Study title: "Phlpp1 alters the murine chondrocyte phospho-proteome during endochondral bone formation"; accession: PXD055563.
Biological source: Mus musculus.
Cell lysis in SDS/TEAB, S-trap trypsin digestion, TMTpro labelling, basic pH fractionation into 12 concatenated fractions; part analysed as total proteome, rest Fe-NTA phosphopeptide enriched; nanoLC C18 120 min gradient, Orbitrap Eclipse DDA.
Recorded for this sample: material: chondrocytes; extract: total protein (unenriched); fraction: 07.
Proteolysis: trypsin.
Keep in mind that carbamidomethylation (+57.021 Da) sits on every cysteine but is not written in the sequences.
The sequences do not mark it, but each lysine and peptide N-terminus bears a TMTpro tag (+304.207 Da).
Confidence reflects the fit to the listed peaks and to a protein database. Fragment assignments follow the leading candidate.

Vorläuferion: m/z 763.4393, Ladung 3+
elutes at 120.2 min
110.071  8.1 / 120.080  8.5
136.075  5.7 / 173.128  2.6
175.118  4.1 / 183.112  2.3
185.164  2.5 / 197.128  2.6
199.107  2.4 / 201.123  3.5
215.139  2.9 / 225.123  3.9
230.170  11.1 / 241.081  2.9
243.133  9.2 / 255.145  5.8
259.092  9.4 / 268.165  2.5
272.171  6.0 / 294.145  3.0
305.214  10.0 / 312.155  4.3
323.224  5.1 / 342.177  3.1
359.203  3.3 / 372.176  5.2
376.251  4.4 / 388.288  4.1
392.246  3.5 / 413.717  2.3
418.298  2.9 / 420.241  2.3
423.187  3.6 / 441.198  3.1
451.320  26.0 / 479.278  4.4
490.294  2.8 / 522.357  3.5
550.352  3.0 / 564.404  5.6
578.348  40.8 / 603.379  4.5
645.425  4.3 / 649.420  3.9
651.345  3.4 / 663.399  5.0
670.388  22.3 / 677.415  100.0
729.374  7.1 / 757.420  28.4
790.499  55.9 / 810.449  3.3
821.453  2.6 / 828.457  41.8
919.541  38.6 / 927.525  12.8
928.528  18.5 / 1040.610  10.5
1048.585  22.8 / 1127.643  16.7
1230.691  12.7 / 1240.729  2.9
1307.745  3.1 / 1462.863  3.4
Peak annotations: 173.128 -> internal-LS-CO, 175.118 -> y1, 183.112 -> internal-LS-H2O, 197.128 -> internal-TL-H2O, 199.107 -> internal-PT, 201.123 -> internal-LS, 215.139 -> internal-TL, 225.123 -> internal-IE-H2O, 241.081 -> internal-EE-H2O, 243.133 -> internal-IE, 255.145 -> y2-NH3, 259.092 -> internal-EE, 272.171 -> y2, 305.214 -> tag ion, 342.177 -> y3-NH3, 359.203 -> y3, 372.176 -> internal-IEE, 392.246 -> b1, 479.278 -> b2, 550.352 -> a3, 578.348 -> b3, 649.420 -> a4, 670.388 -> y6, 677.415 -> b4, 757.420 -> y7, 790.499 -> b5, 810.449 -> y8-H2O, 828.457 -> y8, 919.541 -> b6, 927.525 -> y9, 1040.610 -> y10, 1048.585 -> b7, 1127.643 -> y11, 1230.691 -> b9-H2O, 1240.729 -> y12
Top hit: SSVVIEELSLVASPTLSPR (0.99)
Modifications: only the fixed ones | Chemical formula: C95[13C]7H175N23[15N]2O33 | Precursor mass error: +0.0 ppm | Explained intensity: 75% | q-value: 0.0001 | From protein: Serine/threonine-protein kinase N2 (Pkn2, Q8BWW9) | Protein's organism: Mus musculus | Residues the ladder does not order: P14-L16